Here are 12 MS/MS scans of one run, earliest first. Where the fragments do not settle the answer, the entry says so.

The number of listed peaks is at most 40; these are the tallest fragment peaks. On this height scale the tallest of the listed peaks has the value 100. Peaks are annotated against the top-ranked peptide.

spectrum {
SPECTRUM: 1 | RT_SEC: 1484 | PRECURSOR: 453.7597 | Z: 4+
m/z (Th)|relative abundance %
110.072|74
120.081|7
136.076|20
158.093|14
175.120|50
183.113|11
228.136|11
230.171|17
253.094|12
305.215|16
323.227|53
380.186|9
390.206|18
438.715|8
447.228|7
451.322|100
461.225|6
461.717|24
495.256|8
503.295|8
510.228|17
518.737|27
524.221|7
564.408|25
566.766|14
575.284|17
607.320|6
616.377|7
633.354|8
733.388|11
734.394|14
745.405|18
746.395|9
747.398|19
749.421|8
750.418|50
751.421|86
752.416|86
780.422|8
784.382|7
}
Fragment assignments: 451.322 is y1, 564.408 is y2, 575.284 is b7^2, 566.766 is b7-NH3^2, 110.072 is imm. H, 136.076 is imm. Y, 305.215 is tag ion
Best match: [TMTpro]-LNYSDHDVIK[TMTpro]
Assignment confidence: 90%
Modified residues: a TMTpro tag on the N-terminus and a TMTpro tag on K10; Mass error: +1.2 ppm; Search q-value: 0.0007

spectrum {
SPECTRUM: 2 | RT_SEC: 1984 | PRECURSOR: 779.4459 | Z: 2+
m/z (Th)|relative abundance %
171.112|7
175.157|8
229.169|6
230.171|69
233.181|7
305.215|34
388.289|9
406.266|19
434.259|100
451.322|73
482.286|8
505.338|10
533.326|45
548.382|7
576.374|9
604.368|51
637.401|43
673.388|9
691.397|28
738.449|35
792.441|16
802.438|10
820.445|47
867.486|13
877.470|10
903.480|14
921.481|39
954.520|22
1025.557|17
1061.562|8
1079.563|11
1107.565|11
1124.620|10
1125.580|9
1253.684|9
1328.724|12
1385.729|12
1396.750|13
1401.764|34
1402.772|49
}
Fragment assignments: 451.322 is y1, 637.401 is y2, 738.449 is y3, 867.486 is y4, 954.520 is y5, 1025.557 is y6, 1124.620 is y7, 434.259 is b1, 533.326 is b2, 604.368 is b3, 691.397 is b4, 820.445 is b5, 921.481 is b6, 1107.565 is b7, 673.388 is b4-H2O, 802.438 is b5-H2O, 903.480 is b6-H2O, 406.266 is a1, 505.338 is a2, 576.374 is a3, 792.441 is a5, 171.112 is internal-VA, 305.215 is tag ion
Best match: [TMTpro]-EVASETWK[TMTpro]
Assignment confidence: 99%
Modified residues: a TMTpro tag on the N-terminus and a TMTpro tag on K8; Mass error: +4.9 ppm; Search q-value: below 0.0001

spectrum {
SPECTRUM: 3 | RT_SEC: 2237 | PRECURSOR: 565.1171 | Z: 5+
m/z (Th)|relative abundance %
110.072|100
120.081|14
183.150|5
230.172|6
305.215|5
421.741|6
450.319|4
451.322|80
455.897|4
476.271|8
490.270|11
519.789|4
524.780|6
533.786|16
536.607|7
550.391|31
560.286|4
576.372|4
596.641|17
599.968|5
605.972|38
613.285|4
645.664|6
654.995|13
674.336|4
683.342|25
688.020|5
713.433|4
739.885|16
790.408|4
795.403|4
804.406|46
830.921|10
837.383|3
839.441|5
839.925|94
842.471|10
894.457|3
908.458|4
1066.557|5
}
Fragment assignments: 451.322 is y1, 550.391 is y2, 576.372 is b3, 713.433 is b4, 842.471 is b5, 421.741 is b5^2, 490.270 is b6^2, 1066.557 is b7, 533.786 is b7^2, 683.342 is b10^2, 455.897 is b10^3, 739.885 is b11^2, 804.406 is b12^2, 536.607 is b12^3, 839.925 is b13^2, 560.286 is b13^3, 908.458 is b14^2, 605.972 is b14^3, 654.995 is b15^3, 688.020 is b16^3, 524.780 is b7-H2O^2, 674.336 is b10-H2O^2, 795.403 is b12-H2O^2, 830.921 is b13-H2O^2, 613.285 is internal-PSDLEA, 110.072 is imm. H, 120.081 is imm. F, 305.215 is tag ion
Best match: [TMTpro]-AISHEHSPSDLEAHFVPLVK[TMTpro]
Assignment confidence: 99%
Modified residues: a TMTpro tag on the N-terminus and a TMTpro tag on K20; Mass error: +2.5 ppm; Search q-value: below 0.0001

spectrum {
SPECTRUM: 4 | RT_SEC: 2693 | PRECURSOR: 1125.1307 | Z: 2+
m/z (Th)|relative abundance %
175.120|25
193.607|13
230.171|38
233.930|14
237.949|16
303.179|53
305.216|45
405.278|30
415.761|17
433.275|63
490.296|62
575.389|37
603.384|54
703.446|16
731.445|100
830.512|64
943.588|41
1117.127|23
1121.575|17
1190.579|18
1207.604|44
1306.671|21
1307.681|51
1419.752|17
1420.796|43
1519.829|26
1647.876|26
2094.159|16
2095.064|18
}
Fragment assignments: 175.120 is y1, 303.179 is y3, 1207.604 is y12, 1306.671 is y13, 1419.752 is y14, 433.275 is b1, 490.296 is b2, 603.384 is b3, 731.445 is b4, 830.512 is b5, 943.588 is b6, 1190.579 is y12-NH3, 405.278 is a1, 575.389 is a3, 703.446 is a4, 305.216 is tag ion
Best match: [TMTpro]-QGIQVLVSTSNVSSLEGAR
Assignment confidence: 99%
Modified residues: a TMTpro tag on the N-terminus; Mass error: +5.4 ppm; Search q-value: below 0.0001

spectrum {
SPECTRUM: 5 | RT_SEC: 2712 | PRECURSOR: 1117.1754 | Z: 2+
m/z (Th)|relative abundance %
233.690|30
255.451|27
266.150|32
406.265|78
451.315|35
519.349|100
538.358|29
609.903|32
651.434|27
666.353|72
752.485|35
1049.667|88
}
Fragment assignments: 451.315 is y1, 538.358 is y2, 651.434 is y3, 752.485 is y4, 1049.667 is y7, 406.265 is b1, 519.349 is b2, 266.150 is internal-PPA
Best match: [TMTpro]-TLPPAISAEPSITLSK[TMTpro]
Assignment confidence: 90%
Modified residues: a TMTpro tag on the N-terminus and a TMTpro tag on K16; Mass error: +6.1 ppm; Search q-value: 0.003

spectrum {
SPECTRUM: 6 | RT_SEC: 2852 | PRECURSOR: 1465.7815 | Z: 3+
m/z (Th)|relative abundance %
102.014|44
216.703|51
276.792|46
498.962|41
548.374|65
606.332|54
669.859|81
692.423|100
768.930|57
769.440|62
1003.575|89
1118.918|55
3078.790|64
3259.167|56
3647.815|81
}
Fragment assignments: 548.374 is y2, 692.423 is y4, 1003.575 is y7, 669.859 is b10^2, 768.930 is b12^2
Best match: [TMTpro]-HSEEGLGPVQVVAEIPDQPEALQPGPGITAAPVDSGPK[TMTpro]
Assignment confidence: 60%

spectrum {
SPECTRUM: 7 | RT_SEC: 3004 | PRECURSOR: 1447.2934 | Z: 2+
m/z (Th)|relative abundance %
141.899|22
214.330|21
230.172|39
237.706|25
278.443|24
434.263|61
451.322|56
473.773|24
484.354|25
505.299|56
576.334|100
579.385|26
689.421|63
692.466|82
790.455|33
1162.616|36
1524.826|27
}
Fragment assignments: 451.322 is y1, 579.385 is y2, 692.466 is y3, 434.263 is b1, 505.299 is b2, 576.334 is b3, 689.421 is b4, 790.455 is b5, 1162.616 is b8
Best match: [TMTpro]-EAALTNEEVGADLEQVEVLQK[TMTpro]
Assignment confidence: 90%
Modified residues: a TMTpro tag on the N-terminus and a TMTpro tag on K21; Mass error: +5.0 ppm; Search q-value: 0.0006

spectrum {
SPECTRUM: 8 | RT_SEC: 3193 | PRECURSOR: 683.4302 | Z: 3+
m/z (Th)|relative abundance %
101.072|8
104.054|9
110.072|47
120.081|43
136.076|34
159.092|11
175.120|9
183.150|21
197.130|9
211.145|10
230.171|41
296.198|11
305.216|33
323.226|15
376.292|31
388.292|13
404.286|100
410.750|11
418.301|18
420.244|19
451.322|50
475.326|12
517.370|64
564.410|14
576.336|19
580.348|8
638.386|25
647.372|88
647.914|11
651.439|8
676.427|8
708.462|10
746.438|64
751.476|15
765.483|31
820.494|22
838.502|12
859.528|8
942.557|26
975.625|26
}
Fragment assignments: 451.322 is y1, 564.410 is y2, 651.439 is y3, 708.462 is y4, 765.483 is y5, 975.625 is y7, 420.244 is b1, 576.336 is b3, 647.372 is b4, 746.438 is b5, 859.528 is b6, 942.557 is b7-H2O, 305.216 is tag ion
Best match: [TMTpro]-DGVAVITLPLGGSIK[TMTpro]
Assignment confidence: 99%
Modified residues: a TMTpro tag on the N-terminus and a TMTpro tag on K15; Mass error: +7.3 ppm; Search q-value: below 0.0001

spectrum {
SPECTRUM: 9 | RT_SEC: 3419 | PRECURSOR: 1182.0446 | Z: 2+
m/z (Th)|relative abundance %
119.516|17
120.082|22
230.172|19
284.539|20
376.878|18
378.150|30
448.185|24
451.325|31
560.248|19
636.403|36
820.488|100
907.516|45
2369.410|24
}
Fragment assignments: 451.325 is y1, 636.403 is y4, 820.488 is y6, 907.516 is y7, 378.150 is b3, 120.082 is imm. F
Best match: [Acetyl]-MFGAGDEDDTDFLSPSGGAK[TMTpro]
Assignment confidence: 90%
Modified residues: acetylation on the N-terminus and a TMTpro tag on K20; Mass error: +6.4 ppm; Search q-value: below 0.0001

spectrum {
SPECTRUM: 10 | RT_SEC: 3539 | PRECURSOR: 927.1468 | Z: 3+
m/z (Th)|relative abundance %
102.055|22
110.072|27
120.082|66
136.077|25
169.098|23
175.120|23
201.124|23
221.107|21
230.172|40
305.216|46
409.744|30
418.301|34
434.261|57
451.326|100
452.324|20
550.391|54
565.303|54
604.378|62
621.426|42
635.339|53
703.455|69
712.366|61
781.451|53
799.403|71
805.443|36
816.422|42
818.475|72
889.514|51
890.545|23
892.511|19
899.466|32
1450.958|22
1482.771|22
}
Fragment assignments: 451.326 is y1, 550.391 is y2, 621.426 is y3, 781.451 is y4, 418.301 is b1, 604.378 is b2, 703.455 is b3, 818.475 is b4, 889.514 is b5, 102.055 is imm. E, 120.082 is imm. F, 305.216 is tag ion
Best match: [TMTpro]-LWVDAC[Carbamidomethyl]SEMFGGLDIC[Carbamidomethyl]AVK[TMTpro]
Assignment confidence: 99%
Modified residues: a TMTpro tag on the N-terminus, carbamidomethylation on C6, carbamidomethylation on C16 and a TMTpro tag on K19; Mass error: +5.2 ppm; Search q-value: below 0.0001

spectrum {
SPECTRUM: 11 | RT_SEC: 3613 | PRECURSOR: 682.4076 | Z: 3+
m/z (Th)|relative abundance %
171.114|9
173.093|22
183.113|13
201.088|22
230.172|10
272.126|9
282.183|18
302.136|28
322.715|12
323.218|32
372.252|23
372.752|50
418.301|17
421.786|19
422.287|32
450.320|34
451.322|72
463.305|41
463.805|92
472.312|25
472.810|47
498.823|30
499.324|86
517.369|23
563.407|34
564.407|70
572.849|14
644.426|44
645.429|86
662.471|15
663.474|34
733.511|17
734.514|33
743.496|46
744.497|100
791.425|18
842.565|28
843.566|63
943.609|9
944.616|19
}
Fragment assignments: 791.425 is b5
Best match: [TMTpro]-GSINDIILIALNTDLR
Assignment confidence: 60%
Alternatives: [TMTpro]-LAVGFSTHQRSAVLVR 10%
The fragments do not clearly separate these candidates.

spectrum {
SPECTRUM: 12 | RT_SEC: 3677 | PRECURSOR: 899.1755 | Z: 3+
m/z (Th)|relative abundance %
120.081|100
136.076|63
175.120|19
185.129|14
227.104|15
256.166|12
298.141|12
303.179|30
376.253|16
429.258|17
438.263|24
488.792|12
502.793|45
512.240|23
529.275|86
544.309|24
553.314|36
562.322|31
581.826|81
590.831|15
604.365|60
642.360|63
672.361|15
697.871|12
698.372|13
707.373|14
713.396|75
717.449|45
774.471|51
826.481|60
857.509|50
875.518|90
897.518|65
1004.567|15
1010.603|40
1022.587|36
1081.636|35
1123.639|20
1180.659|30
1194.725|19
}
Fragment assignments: 175.120 is y1, 303.179 is y3, 529.275 is y5, 642.360 is y6, 713.396 is y7, 826.481 is y8, 897.518 is y9, 1010.603 is y10, 1081.636 is y11, 1194.725 is y12, 376.253 is b1, 604.365 is b3, 717.449 is b4, 774.471 is b5, 875.518 is b6, 1022.587 is b7, 1123.639 is b8, 1180.659 is b9, 857.509 is b6-H2O, 185.129 is internal-AL, 227.104 is internal-PE, 256.166 is internal-ALA, 298.141 is internal-PEA, 120.081 is imm. F, 136.076 is imm. Y
Best match: [TMTpro]-ALDLGTFTGYSALALALALPEAGR
Assignment confidence: 99%
Modified residues: a TMTpro tag on the N-terminus; Mass error: +4.8 ppm; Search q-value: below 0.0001

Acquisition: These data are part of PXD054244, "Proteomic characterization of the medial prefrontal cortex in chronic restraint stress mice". This sample is of Mus musculus origin. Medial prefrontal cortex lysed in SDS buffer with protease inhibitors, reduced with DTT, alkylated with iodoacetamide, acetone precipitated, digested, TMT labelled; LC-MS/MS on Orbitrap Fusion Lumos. The sample: material: medial prefrontal cortex. Proteins were proteolysed with trypsin. Data were collected on Orbitrap Fusion Lumos.